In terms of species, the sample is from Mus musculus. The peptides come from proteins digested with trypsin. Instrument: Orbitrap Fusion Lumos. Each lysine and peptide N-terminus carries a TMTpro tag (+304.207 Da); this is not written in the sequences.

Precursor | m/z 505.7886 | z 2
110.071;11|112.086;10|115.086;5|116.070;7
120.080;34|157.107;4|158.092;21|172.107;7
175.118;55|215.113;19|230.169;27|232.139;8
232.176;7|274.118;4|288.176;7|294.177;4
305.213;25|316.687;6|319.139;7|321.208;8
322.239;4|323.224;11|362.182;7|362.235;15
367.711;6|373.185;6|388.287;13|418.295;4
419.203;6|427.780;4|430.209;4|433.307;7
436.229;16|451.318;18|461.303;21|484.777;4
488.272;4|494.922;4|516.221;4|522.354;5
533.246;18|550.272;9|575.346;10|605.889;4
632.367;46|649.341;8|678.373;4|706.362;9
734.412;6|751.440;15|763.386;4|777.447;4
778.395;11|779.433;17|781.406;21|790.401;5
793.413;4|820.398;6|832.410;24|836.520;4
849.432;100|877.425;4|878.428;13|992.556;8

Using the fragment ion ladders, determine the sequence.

Taking the precursor at m/z 505.7886 with its charge of 2+, we get a neutral mass of 1009.563 Da.

The y series goes from the C-terminus, and its starting value is water plus a proton (19.018):
y1 175.118: +156.100 = R
y2 232.139: +57.021 = G
y4 436.229: +204.090 = a gap that may be F + G (this step gives no order)
y5 550.272: +114.043 = N
y6 649.341: +99.069 = V
Beyond the last y ion, up to the whole peptide (MH+): 361.23 = G with the terminal +304.21

b series, reading in from the N-terminus, initial value a proton (1.007):
b1 362.235: +361.228 = G with the terminal +304.21
b2 461.303: +99.068 = V
b3 575.346: +114.043 = N
b4 632.367: +57.021 = G
b5 779.433: +147.066 = F
From the end of the b ladder to the whole peptide (MH+, less water): 213.13 = a gap that may be G + R, or N + V (this step gives no order)

Matched peptide: GVNGFGR. Calculated mass: 1009.563 Da.

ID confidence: confident
Fragment annotation: Imm-R-NH3 at 112.086 | Imm-F at 120.080 | y1-H2O at 157.107 | y1-NH3 at 158.092 | y1 at 175.118 | y2-NH3 at 215.113 | y2 at 232.139 | whole tag at 305.213 | internal NGF at 319.139 | y3-NH3 at 362.182 | b1 at 362.235 | y4-NH3 at 419.203 | a2 at 433.307 | y4 at 436.229 | b2 at 461.303 | y5-NH3 at 533.246 | y5 at 550.272 | b3 at 575.346 | b4 at 632.367 | y6 at 649.341 | a5 at 751.440 | b5 at 779.433